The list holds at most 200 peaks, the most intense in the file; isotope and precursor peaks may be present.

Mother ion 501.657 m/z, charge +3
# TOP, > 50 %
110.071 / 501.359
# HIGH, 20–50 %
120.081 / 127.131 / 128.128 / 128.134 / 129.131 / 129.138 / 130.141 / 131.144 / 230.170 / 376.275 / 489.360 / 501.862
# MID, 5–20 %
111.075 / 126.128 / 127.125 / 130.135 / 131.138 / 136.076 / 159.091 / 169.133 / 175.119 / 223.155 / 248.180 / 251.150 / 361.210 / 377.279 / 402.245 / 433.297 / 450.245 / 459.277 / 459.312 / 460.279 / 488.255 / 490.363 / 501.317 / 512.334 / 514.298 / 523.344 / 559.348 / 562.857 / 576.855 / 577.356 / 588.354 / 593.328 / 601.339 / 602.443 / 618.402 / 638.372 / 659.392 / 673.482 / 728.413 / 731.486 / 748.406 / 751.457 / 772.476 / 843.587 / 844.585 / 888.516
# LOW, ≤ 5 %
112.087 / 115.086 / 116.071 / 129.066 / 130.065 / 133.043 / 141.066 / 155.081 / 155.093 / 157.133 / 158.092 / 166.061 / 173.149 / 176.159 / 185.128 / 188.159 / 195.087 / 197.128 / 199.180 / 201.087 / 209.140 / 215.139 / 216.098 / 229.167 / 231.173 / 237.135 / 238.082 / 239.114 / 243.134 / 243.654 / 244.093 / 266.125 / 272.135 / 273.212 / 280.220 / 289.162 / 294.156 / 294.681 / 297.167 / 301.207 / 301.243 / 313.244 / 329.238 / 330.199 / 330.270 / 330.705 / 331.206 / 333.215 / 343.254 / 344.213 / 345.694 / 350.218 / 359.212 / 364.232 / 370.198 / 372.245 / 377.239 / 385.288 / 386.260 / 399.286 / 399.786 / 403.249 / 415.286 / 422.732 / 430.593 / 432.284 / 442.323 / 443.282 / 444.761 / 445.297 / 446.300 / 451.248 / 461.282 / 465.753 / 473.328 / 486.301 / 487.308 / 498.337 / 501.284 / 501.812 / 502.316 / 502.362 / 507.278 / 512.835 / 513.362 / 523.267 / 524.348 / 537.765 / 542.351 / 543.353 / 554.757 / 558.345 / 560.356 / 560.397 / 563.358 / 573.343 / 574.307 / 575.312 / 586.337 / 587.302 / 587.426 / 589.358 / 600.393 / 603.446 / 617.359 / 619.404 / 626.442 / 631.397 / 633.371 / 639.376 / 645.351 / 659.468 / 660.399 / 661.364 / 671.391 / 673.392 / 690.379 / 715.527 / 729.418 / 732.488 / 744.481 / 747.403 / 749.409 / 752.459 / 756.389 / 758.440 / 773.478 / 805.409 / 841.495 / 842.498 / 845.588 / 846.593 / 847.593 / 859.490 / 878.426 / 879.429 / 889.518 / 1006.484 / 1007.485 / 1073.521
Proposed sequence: TK(+229.16)EALLELK(+229.16) (confident, 99%)
Modifications: a TMT 6/10/11-plex tag on K2 and a TMT 6/10/11-plex tag on K9; Protein's organism: Mus musculus
Annotated peaks: y(1) 376.28, y(2) 489.36, y(3) 618.40, y(4) 731.49, b(2) 459.31, b(3) 588.35, b(3)^2 294.68, b(4) 659.39, b(4)^2 330.20, b(5) 772.48, b(6)^2 443.28, y(3)-H2O 600.39, a(4) 631.40, a(5) 744.48, tag ion 230.17, tag reporter 126.13, tag reporter 127.13, tag reporter 127.13, tag reporter 128.13, tag reporter 128.13, tag reporter 129.13, tag reporter 129.14, tag reporter 130.14, tag reporter 130.14, tag reporter 131.14, tag reporter 131.14, tag ion iso1 231.17, y(1) iso1 377.28, y(2) iso1 490.36, b(3) iso1 589.36, y(3) iso1 619.40, b(4) iso1 660.40, y(4) iso1 732.49, b(5) iso1 773.48

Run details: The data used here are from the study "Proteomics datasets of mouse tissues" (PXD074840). The sample material stems from Mus musculus. Digestion of the proteins employed trypsin. Spectra from Orbitrap Exploris 240, fragmentation method HCD.